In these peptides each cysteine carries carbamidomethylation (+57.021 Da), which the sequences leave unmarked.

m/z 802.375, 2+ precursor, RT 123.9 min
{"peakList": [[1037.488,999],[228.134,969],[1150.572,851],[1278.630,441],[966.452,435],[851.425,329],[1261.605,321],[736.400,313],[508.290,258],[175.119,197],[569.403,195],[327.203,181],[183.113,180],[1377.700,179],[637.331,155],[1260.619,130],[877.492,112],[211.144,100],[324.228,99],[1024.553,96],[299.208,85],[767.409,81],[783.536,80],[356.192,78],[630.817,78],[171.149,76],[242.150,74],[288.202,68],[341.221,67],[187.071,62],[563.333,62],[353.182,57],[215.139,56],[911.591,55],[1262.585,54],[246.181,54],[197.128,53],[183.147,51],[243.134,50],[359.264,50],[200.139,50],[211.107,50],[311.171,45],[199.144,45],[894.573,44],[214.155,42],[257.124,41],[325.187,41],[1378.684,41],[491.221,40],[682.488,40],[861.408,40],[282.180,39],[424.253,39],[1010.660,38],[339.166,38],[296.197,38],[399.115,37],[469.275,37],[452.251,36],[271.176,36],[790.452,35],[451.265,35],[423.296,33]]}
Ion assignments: 175.119: y1 | 399.115: b4-18 | 563.333: y5 | 790.452: y7 | 877.492: y8 | 1024.553: y9
Potential peptides:
1. EDGDYFSQVGALFR, probability 85%
Theoretical neutral mass: 1602.7314 Da; Intensity explained: 6%; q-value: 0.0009; Protein's organism: Cupriavidus metallidurans; Neutral mass: 1602.735 Da; Order not shown by the fragments: E1-Y5, Q8-V9, G10-F13
Probable second peptide in the scan: GAVVQLADDVEGYLR, 2+, precursor 802.92. Ions: 228.134: b3 | 288.202: y2 | 327.203: b4 | 451.265: y3 | 508.290: y4 | 637.331: y5 | 736.400: y6 | 851.425: y7 | 966.452: y8 | 1037.488: y9 | 1150.572: y10 | 1278.630: y11 | 1377.700: y12

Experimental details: Biological source: Cupriavidus metallidurans CH34. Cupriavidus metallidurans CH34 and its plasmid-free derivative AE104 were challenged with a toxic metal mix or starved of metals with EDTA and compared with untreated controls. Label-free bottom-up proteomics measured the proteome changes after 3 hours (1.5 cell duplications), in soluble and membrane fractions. Peptides were generated by digestion with trypsin. Fragment spectra were generated by HCD and measured on Orbitrap Exploris 480.